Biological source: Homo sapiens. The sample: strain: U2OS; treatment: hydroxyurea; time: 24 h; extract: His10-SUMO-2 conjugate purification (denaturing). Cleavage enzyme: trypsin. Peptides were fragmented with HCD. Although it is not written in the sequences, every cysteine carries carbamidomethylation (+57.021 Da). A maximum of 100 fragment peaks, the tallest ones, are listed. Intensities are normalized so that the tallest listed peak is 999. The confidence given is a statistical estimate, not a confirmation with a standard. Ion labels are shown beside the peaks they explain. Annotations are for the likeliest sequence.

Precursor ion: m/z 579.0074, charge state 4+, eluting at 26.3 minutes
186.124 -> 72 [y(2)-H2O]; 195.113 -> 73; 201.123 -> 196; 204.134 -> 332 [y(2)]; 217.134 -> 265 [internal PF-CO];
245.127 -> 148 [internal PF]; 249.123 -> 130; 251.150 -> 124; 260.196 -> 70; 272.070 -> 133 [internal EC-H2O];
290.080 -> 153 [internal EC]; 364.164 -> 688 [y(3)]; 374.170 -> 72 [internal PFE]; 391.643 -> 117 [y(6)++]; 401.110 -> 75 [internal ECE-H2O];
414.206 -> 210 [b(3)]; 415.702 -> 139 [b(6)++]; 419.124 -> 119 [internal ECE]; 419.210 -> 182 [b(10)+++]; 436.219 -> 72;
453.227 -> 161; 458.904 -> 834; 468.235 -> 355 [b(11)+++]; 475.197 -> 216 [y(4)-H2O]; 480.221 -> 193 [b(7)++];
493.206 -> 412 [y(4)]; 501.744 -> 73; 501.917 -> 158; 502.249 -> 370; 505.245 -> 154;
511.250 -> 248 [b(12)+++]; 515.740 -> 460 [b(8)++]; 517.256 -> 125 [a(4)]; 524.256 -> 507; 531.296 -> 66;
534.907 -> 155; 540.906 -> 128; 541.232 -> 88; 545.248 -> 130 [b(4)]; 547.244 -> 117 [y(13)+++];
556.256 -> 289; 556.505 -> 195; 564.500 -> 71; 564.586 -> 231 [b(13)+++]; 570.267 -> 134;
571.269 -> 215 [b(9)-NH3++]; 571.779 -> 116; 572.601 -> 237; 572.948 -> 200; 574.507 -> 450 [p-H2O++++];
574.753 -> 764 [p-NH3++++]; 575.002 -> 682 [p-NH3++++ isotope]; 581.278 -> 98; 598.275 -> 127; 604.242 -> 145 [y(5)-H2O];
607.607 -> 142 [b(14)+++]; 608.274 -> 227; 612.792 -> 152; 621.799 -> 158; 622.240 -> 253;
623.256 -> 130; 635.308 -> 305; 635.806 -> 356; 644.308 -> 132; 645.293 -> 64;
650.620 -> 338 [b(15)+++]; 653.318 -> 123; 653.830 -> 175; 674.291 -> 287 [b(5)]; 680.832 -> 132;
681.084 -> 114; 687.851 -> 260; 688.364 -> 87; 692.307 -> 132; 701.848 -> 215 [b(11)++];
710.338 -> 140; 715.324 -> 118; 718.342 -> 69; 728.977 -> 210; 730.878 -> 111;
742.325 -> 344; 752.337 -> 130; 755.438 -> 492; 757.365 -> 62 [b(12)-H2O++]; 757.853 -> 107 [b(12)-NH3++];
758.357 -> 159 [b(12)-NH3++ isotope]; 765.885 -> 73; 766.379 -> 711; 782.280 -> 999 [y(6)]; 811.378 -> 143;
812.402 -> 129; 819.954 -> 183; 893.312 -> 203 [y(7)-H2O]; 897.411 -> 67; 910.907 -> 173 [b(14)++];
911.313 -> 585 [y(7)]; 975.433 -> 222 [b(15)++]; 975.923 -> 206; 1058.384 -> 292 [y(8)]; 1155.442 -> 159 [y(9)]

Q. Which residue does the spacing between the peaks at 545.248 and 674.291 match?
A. gap=129.043; residue=glutamate (E); residue mass=129.043

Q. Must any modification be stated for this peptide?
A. No modification to report.

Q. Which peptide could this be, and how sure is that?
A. REQMEREAKPFECEECGK, firm

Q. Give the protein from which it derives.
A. Zinc finger protein 275 (ZNF275, Q9NSD4), residues 171 to 188.

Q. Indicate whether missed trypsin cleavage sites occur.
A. Count: 2. Location: after R1 and R6.

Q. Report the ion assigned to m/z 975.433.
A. The signal at m/z 975.433 is annotated b(15)++: the first 15 residues (REQMEREAKPFECEE), charge 2+.

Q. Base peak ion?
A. The peak at m/z 782.280 is y(6): the last 6 residues (CEECGK), charge 1+.